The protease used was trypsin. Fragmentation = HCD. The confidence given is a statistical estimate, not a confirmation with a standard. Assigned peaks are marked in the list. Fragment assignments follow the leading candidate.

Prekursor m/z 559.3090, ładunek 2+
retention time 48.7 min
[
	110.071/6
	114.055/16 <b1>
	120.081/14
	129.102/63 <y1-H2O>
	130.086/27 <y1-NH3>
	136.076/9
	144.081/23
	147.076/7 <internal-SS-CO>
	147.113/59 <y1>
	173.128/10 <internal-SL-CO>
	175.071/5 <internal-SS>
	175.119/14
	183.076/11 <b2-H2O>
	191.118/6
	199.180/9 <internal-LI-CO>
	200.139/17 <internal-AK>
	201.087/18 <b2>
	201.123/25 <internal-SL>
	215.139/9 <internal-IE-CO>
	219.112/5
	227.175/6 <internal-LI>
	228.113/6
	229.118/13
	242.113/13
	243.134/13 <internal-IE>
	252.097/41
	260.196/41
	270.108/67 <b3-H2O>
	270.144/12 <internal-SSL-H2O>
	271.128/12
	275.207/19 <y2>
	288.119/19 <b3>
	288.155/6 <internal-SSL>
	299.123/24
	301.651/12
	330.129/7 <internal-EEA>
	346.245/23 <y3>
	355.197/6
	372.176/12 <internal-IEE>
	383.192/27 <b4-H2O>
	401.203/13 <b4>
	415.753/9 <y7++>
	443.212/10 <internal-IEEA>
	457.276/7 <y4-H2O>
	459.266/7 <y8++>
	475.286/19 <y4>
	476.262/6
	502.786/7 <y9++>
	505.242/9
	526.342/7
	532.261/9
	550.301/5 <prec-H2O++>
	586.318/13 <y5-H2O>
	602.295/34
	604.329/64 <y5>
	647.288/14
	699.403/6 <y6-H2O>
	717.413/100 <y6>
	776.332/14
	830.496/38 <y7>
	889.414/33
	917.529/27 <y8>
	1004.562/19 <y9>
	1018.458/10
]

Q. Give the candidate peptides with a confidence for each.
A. [+42.0106]-ASSLIEEAKK, probability 99%